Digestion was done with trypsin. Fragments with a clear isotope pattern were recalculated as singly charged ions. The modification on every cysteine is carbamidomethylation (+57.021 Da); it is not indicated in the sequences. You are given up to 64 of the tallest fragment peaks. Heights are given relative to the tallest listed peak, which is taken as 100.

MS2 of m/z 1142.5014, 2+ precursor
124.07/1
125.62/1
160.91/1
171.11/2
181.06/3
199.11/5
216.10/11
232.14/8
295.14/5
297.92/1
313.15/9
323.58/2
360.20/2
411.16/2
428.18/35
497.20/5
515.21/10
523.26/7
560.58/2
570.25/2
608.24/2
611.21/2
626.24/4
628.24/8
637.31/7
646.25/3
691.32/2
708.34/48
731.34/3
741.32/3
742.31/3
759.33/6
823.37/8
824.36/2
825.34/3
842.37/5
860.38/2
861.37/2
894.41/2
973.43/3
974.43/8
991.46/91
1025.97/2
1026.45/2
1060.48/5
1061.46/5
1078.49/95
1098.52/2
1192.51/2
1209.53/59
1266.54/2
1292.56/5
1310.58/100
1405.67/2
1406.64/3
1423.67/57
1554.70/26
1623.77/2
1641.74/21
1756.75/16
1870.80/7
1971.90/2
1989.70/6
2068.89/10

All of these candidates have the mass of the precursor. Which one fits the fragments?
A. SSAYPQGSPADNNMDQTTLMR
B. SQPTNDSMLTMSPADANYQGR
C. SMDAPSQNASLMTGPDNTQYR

Answer: B
Matched fragment ions of the b and y series: 1 for A, 20 for B and 0 for C.

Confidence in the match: 0.99
Assigned peaks: 171.11 (internal PT-CO), 199.11 (internal PT), 216.10 (b_2), 232.14 (y_2), 295.14 (b_3-H2O), 313.15 (b_3), 360.20 (y_3), 428.18 (internal PTND), 515.21 (internal PTNDS), 523.26 (y_4), 626.24 (b_6-NH3), 637.31 (y_5), 646.25 (internal PTNDSM), 691.32 (y_6-NH3), 708.34 (y_6), 823.37 (y_7), 894.41 (y_8), 974.43 (b_9), 991.46 (y_9), 1026.45 (y_19-NH3²⁺), 1060.48 (y_10-H2O), 1061.46 (y_10-NH3), 1078.49 (y_10), 1192.51 (y_11-NH3), 1209.53 (y_11), 1292.56 (y_12-H2O), 1310.58 (y_12), 1405.67 (y_13-H2O), 1406.64 (y_13-NH3), 1423.67 (y_13), 1554.70 (y_14), 1641.74 (y_15), 1756.75 (y_16), 1870.80 (y_17), 2068.89 (y_19)